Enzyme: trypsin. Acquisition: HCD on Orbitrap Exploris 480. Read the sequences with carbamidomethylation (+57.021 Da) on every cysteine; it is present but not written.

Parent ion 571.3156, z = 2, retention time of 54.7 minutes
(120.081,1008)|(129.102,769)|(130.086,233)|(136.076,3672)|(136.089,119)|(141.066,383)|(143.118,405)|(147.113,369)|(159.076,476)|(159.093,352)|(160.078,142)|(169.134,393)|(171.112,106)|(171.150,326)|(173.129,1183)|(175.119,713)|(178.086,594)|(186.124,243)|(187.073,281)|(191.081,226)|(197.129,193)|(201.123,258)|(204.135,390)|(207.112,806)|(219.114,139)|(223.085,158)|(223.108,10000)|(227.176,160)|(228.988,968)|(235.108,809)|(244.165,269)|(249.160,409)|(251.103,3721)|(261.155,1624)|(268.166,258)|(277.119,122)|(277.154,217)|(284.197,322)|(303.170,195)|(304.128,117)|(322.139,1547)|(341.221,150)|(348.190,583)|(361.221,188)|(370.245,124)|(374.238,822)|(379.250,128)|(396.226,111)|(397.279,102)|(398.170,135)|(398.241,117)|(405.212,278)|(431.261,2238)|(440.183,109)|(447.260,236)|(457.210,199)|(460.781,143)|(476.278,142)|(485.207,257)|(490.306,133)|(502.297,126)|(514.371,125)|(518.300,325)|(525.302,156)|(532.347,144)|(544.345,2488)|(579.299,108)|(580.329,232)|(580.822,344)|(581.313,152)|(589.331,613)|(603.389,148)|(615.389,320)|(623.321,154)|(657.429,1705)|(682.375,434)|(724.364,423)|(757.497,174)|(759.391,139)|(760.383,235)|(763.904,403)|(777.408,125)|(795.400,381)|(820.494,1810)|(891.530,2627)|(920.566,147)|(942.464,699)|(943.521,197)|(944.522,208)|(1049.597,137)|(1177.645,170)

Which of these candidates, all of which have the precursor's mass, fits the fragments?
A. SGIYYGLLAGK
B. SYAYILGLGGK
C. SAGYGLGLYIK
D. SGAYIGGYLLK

Select B (SYAYILGLGGK). Matching b and y ions: 3 for A, 12 for B, 2 for C and 1 for D.

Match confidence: 0.99
Peak annotations: 129.102 y1-H2O, 130.086 y1-NH3, 136.076 immonium Y, 143.118 int LG-CO, 147.113 y1, 171.112 int LG, 186.124 y2-H2O, 204.135 y2, 207.112 int YA-CO, 223.108 a2, 227.176 int IL, 235.108 int YA, 249.160 int YI-CO, 251.103 b2, 261.155 y3, 277.154 int YI, 284.197 int ILG, 304.128 b3-H2O, 322.139 b3, 348.190 int AYI, 374.238 y4, 397.279 int ILGL, 398.170 int YAY, 431.261 y5, 447.260 int YILG, 457.210 a4, 485.207 b4, 544.345 y6, 657.429 y7, 820.494 y8, 891.530 y9